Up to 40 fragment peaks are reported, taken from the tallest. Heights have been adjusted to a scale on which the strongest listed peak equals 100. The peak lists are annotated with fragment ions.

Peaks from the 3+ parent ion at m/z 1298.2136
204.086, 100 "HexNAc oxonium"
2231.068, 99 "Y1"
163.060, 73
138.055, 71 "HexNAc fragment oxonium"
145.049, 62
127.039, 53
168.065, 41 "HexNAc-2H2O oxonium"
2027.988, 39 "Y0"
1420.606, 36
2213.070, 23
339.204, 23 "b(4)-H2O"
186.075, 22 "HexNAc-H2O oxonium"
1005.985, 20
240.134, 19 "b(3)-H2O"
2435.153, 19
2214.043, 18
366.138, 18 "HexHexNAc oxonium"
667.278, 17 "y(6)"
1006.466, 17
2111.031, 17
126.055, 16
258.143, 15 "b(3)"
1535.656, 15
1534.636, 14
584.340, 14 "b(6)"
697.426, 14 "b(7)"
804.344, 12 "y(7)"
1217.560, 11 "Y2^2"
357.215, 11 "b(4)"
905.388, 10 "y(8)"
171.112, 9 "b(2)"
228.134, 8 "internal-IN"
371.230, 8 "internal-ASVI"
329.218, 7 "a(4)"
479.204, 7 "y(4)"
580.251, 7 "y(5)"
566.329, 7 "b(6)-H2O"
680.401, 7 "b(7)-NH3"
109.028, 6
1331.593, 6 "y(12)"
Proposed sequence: VASVININPN[Glycan:HexNAc2Hex9]TTHSTGSC[Carbamidomethyl]R
Match probability: 90%
PTMs: an N-glycan of composition HexNAc2Hex9 on N10 and carbamidomethylation on C18; Calculated monoisotopic mass: 3891.6196 Da; Error: -0.2 ppm; Explained intensity: 61%; Observed mass: 3891.619 Da; Residues the ladder does not order: V1-A2, I5-N6, N8-T11, G16-R19

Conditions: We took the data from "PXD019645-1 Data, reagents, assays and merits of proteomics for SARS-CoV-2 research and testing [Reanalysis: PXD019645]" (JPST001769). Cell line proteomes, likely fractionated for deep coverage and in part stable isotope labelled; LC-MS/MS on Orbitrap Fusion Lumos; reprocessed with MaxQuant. Cleavage enzyme: trypsin. Spectra from Orbitrap Fusion Lumos.